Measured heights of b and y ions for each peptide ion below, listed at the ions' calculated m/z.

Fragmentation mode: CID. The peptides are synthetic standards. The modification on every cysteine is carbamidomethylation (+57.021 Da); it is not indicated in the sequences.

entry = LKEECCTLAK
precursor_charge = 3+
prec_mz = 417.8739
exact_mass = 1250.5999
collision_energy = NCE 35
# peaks
147.113;110 [y1]
216.644;14 [y4²⁺]
218.150;164 [y2]
242.186;150 [b2]
250.639;14 [b4²⁺]
296.660;55 [y5²⁺]
330.655;274 [b5²⁺]
331.234;301 [y3]
371.229;41 [b3]
376.675;233 [y6²⁺]
410.670;96 [b6²⁺]
432.282;438 [y4]
461.194;68 [b7²⁺]
500.271;68 [b4]
505.718;150 [y8²⁺]
517.736;68 [b8²⁺]
553.254;41 [b9²⁺]
569.765;999 [y9²⁺]
592.312;370 [y5]
660.302;68 [b5]
752.343;41 [y6]
921.380;27 [b7]

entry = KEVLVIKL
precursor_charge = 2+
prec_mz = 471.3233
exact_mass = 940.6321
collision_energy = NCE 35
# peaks
236.678;20 [y4²⁺]
258.145;80 [b2]
260.197;350 [y2]
341.729;270 [b6²⁺]
342.755;60 [y6²⁺]
357.213;100 [b3]
373.281;210 [y3]
407.276;10 [y7²⁺]
569.366;350 [b5]
585.433;150 [y5]
682.450;999 [b6]
684.502;280 [y6]
810.545;200 [b7]
813.544;440 [y7]

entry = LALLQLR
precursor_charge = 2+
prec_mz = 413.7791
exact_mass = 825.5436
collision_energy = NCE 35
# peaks
175.119;80 [y1]
185.128;529 [b2]
288.203;140 [y2]
298.213;360 [b3]
321.719;470 [y5²⁺]
357.237;20 [y6²⁺]
416.262;110 [y3]
529.346;619 [y4]
539.355;70 [b5]
642.430;999 [y5]
652.439;50 [b6]
713.467;140 [y6]

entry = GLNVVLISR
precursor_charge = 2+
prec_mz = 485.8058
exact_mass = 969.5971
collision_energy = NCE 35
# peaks
171.113;40 [b2]
175.119;100 [y1]
244.663;90 [y4²⁺]
262.151;420 [y2]
285.156;140 [b3]
375.235;539 [y3]
384.224;589 [b4]
400.753;200 [y7²⁺]
457.295;60 [y8²⁺]
587.388;999 [y5]
596.377;480 [b6]
686.456;180 [y6]
709.461;410 [b7]
796.493;170 [b8]
800.499;240 [y7]

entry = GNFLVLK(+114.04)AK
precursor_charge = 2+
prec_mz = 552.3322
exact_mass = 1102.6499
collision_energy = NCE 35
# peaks
172.072;80 [b2]
218.150;100 [y2]
287.190;10 [y4²⁺]
319.140;380 [b3]
393.266;40 [y6²⁺]
432.224;340 [b4]
460.288;519 [y3]
466.800;360 [y7²⁺]
479.279;10 [b8²⁺]
523.821;539 [y8²⁺]
531.293;260 [b5]
573.372;999 [y4]
644.377;130 [b6]
672.440;979 [y5]
785.524;539 [y6]
886.515;190 [b7]
932.593;110 [y7]
957.552;150 [b8]

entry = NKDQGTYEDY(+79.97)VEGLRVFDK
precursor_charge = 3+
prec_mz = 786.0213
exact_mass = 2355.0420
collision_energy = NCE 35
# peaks
243.145;30 [b2]
254.642;30 [y4²⁺]
262.140;40 [y2]
272.130;20 [b5²⁺]
332.692;20 [y5²⁺]
358.172;80 [b3]
389.235;30 [y6²⁺]
409.208;70 [y3]
417.745;110 [y7²⁺]
468.707;30 [b8²⁺]
482.267;120 [y8²⁺]
486.231;50 [b4]
508.277;80 [y4]
526.220;50 [b9²⁺]
531.801;60 [y9²⁺]
543.252;30 [b5]
644.300;80 [b6]
647.735;100 [b10²⁺]
653.316;220 [y10²⁺]
664.378;160 [y5]
697.269;70 [b11²⁺]
710.829;260 [y11²⁺]
761.790;70 [b12²⁺]
775.350;390 [y12²⁺]
777.462;589 [y6]
790.301;20 [b13²⁺]
807.363;40 [b7]
834.483;120 [y7]
846.843;30 [b14²⁺]
856.882;100 [y13²⁺]
907.406;100 [y14²⁺]
924.894;60 [b15²⁺]
936.406;480 [b8]
963.526;150 [y8]
974.428;110 [b16²⁺]
999.946;100 [y16²⁺]
1047.962;130 [b17²⁺]
1051.433;70 [b9]
1057.459;999 [y17²⁺]
1062.594;70 [y9]
1105.475;370 [b18²⁺]
1121.507;30 [y18²⁺]
1294.462;30 [b10]
1305.624;30 [y10]
1420.651;10 [y11]
1522.573;20 [b12]
1549.693;10 [y12]

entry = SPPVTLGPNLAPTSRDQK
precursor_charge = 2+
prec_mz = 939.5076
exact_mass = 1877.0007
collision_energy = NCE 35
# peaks
275.171;30 [y2]
282.145;20 [b3]
381.213;70 [b4]
482.261;50 [b5]
508.280;40 [y9²⁺]
546.299;20 [y4]
565.302;30 [y10²⁺]
595.345;170 [b6]
613.828;20 [y11²⁺]
633.331;50 [y5]
642.339;50 [y12²⁺]
652.366;120 [b7]
698.881;40 [y13²⁺]
734.379;30 [y6]
749.419;130 [b8]
802.426;50 [b16²⁺]
831.432;749 [y7]
847.465;629 [y16²⁺]
863.462;40 [b9]
866.455;100 [b17²⁺]
895.992;300 [y17²⁺]
902.469;340 [y8]
976.546;70 [b10]
1015.553;70 [y9]
1047.583;230 [b11]
1129.596;30 [y10]
1226.649;519 [y11]
1245.684;20 [b13]
1283.670;999 [y12]
1396.754;210 [y13]
1488.817;20 [b15]
1497.802;190 [y14]
1596.870;100 [y15]
1603.844;450 [b16]
1693.923;150 [y16]

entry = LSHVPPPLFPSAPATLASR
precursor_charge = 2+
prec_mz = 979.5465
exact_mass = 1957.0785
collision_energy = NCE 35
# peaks
338.182;50 [b3]
437.251;140 [b4]
664.372;20 [y13²⁺]
712.898;40 [y14²⁺]
715.410;10 [y7]
761.425;999 [y15²⁺]
810.959;30 [y16²⁺]
879.489;40 [y17²⁺]
970.532;80 [y10]
988.561;20 [b9]
1117.600;20 [y11]
1327.737;10 [y13]
1424.790;30 [y14]
1521.842;509 [y15]

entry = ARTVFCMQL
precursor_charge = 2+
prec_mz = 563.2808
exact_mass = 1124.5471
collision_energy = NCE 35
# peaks
228.146;30 [b2]
260.160;130 [y2]
368.184;30 [b6²⁺]
391.201;90 [y3]
428.262;170 [b4]
433.704;230 [b7²⁺]
497.733;999 [b8²⁺]
551.232;150 [y4]
575.330;250 [b5]
698.300;100 [y5]
735.361;280 [b6]
866.401;220 [b7]
898.416;30 [y7]
994.460;70 [b8]